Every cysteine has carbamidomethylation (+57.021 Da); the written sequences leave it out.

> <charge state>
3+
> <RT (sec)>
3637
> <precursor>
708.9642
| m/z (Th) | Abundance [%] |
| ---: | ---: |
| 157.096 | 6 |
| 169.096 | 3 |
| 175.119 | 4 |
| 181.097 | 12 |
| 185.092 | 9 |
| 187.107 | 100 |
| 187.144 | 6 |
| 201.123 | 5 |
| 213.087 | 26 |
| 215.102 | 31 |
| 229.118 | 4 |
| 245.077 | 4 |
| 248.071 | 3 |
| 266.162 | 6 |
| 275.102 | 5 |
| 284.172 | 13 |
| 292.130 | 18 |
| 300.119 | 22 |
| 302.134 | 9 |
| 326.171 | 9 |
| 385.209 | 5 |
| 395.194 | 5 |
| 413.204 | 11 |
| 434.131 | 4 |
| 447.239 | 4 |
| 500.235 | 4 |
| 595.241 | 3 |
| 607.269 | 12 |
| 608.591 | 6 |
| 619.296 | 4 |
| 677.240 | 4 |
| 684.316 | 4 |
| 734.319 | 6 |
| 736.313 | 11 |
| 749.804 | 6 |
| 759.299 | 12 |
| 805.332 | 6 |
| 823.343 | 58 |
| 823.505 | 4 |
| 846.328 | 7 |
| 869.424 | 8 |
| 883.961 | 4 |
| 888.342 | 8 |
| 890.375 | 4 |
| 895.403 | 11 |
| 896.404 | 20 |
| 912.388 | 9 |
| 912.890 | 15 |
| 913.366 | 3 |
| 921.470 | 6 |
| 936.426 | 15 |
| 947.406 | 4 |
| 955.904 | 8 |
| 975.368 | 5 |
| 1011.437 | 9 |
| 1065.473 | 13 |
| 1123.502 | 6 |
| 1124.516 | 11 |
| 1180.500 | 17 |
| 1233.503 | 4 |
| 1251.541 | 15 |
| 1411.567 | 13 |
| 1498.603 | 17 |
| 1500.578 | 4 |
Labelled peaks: 284.172 (y(2) +HK); 447.239 (y(3) +Y); 607.269 (y(4) +C); 736.313 (y(5) +E); 823.343 (y(6) +S); 936.426 (y(7) +I); 1065.473 (y(8) +E); 1180.500 (y(9) +D); 1251.541 (y(10) +A); 1411.567 (y(11) +C); 1498.603 (y(12) +S); 749.804 (y(12)++); 912.388 (y(15)++ +PDL); 608.591 (y(15)+++); 955.904 (y(16)++ +S); 215.102 (b(2) +DV); 302.134 (b(3) +S); 266.162 (y(2)-H2O); 805.332 (y(6)-H2O); 187.107 (a(2)); 157.096 (internal-SP-CO); 185.092 (internal-SP); 201.123 (internal-LS); 213.087 (internal-PD); 229.118 (internal-DL); 245.077 (internal-DE); 248.071 (internal-SC); 300.119 (internal-SPD); 326.171 (internal-PDL); 413.204 (internal-SPDL); 912.890 (y(15)++ isotope)
Best hit: DVSPDLSCADEISECYHK (0.99)
Monoisotopic mass: 2123.8776 Da | Precursor error: -3.2 ppm | Backbone bonds with an ion: 13 of 17 | Protein: Chloride channel CLIC-like protein 1 (CLCC1, Q96S66) | Protein positions: 53-70 | Observed mass: 2123.871 Da

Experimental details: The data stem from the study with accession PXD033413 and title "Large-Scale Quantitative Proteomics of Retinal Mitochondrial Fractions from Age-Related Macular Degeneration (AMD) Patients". This sample is of Homo sapiens origin. Experimental condition: material: retinal pigment epithelium, organelle-enriched fraction; clinical group: no AMD (Minnesota Grading System stage 1). The digest was prepared with trypsin. Source instrument: Orbitrap Fusion Lumos.